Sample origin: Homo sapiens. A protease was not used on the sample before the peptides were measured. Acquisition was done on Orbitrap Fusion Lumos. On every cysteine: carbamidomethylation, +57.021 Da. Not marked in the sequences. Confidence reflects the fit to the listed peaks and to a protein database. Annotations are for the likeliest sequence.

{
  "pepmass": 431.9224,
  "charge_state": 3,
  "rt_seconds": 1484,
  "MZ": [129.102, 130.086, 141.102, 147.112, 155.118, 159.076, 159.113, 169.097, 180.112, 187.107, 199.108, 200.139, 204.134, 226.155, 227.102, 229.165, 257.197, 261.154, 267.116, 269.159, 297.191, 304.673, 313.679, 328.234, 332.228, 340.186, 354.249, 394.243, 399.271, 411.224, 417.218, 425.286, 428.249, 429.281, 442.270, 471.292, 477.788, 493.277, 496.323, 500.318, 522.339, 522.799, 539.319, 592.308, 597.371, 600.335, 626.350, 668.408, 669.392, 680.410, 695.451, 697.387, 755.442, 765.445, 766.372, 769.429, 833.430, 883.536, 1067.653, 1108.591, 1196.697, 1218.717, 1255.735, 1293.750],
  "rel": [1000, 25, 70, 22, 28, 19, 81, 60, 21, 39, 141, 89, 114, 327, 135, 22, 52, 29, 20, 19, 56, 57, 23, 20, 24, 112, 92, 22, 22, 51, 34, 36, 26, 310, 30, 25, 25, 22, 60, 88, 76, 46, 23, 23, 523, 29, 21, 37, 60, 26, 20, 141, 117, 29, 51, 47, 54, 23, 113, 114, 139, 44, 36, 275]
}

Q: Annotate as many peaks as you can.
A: 141.102 int. AP-CO; 159.076 int. SA; 169.097 int. AP; 187.107 y2-NH3+; 199.108 a2+; 200.139 int. AK; 204.134 y2+; 226.155 int. PK; 227.102 b2+; 257.197 int. KK; 261.154 b5-H2O++; 297.191 int. APK; 304.673 b6-H2O++; 313.679 b6++; 332.228 y3+; 340.186 b3+; 354.249 int. PKK; 394.243 int. PAPK; 411.224 b4+; 425.286 int. APKK; 429.281 y4+; 442.270 y9++; 477.788 y10++; 500.318 y5+; 522.339 int. PAPKK; 539.319 b5+; 597.371 y6+; 626.350 b6+; 668.408 y7+; 669.392 a7+; 697.387 b7+; 755.442 y8+; 883.536 y9+; 1067.653 y11+; 1196.697 y12+; 1218.717 b12+; 1293.750 parent+

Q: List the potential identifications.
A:
1. PELAKSAPAPKKG (very high, 99%)

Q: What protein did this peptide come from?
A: Histone H2B type 1-L (H2BC13, Q99880), residues 2 to 14.